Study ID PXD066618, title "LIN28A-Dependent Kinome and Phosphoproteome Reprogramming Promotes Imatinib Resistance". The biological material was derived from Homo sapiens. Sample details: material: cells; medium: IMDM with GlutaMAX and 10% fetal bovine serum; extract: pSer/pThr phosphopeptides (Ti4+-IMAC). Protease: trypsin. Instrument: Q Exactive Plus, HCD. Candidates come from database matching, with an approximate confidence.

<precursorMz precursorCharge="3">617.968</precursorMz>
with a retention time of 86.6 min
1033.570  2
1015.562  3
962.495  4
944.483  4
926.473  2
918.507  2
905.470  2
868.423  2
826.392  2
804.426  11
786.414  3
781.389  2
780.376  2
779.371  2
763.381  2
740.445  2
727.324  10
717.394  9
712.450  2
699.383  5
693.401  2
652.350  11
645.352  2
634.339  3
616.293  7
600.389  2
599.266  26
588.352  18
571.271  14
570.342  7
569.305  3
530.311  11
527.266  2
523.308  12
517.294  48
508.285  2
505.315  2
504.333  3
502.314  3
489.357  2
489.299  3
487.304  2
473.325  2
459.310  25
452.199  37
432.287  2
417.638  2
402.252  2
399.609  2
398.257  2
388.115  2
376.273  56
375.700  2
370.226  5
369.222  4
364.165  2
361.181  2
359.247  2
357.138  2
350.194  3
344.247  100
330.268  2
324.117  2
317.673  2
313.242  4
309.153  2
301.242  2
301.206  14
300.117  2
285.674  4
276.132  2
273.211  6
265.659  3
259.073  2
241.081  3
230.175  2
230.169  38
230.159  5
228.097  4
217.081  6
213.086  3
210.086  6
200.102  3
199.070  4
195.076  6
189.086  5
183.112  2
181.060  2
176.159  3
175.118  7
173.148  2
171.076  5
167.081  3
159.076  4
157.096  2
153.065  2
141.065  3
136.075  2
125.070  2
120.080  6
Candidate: (+229.16)-AC(+47.98)FQVGTSEEM(+15.99)K(+229.16)
Conf.: good
Monoisotopic mass: 1850.8796 Da
Backbone bonds with an ion: 10 of 11
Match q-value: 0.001
Explained peaks: y1 at 376.273, cleaved tag at 230.169, b2 at 452.199, b3 at 599.266, y2-CH4SO at 459.310, y3-CH4SO at 588.352, b1 at 301.206, a3 at 571.271, y2 at 523.308, y3 at 652.350, y5-CH4SO at 804.426, b4 at 727.324, y4-CH4SO at 717.394, a1 at 273.211, immonium F at 120.080, y7-CH4SO at 962.495, y3-H2O at 634.339, y3-H2O 2+ at 317.673, b5 at 826.392, y4 at 781.389, y6-CH4SO at 905.470, y5 at 868.423, y4-H2O at 763.381, y1-NH3 at 359.247